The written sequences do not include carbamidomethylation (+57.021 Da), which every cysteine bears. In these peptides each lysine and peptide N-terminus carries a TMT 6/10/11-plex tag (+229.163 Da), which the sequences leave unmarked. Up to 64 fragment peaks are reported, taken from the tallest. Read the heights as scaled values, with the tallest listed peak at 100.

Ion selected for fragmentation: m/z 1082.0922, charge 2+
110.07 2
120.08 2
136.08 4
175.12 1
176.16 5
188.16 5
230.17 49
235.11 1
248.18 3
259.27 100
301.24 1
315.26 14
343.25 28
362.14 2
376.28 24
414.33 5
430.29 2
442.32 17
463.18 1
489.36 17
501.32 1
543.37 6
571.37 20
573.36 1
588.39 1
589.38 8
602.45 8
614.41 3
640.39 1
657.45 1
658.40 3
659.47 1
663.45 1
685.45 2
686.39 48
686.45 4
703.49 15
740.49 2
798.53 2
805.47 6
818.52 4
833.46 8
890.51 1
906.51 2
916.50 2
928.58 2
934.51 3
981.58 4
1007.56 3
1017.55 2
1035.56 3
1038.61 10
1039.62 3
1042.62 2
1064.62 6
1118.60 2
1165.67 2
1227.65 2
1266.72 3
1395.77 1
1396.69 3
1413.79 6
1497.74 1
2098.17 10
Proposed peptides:
1) LVEN(+0.98)FTTM(+15.99)YDTILK: 99%
Elemental formula: C93[13C]8H161N17[15N]2O30S; Precursor error: +5.2 ppm; Intensity explained: 63%; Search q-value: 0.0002; Species: Bacillus subtilis; Observed mass: 2162.170 Da; Order not fixed by the main ion series: none
Fragment matches: whole tag = 230.17, b4 = 686.39, b1 = 343.25, y1 = 376.28, b3 = 571.37, b2 = 442.32, y2 = 489.36, y4 = 703.49, a1 = 315.26, y3 = 602.45, b5 = 833.46, y10-CH4SO = 1413.79, a3 = 543.37, y7-CH4SO = 1064.62, a5 = 805.47, a2 = 414.33, Imm-Y = 136.08, y5 = 818.52, y6 = 981.58, b10-CH4SO = 1396.69, a4 = 658.40, b6 = 934.51, y9-CH4SO = 1266.72, b7 = 1035.56, a7 = 1007.56, b8-CH4SO = 1118.60, y8-CH4SO = 1165.67, b6-H2O = 916.50, Imm-F = 120.08, b7-H2O = 1017.55, a6 = 906.51, b11-CH4SO = 1497.74

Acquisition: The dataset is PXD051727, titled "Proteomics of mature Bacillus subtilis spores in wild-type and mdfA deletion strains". Material from Bacillus subtilis PY79 was analysed. The sample: strain: PY79; material: mature spores; extract: high pH reversed-phase peptide fraction; fraction: 4. Protease for the digest: trypsin. MS used: Orbitrap Fusion.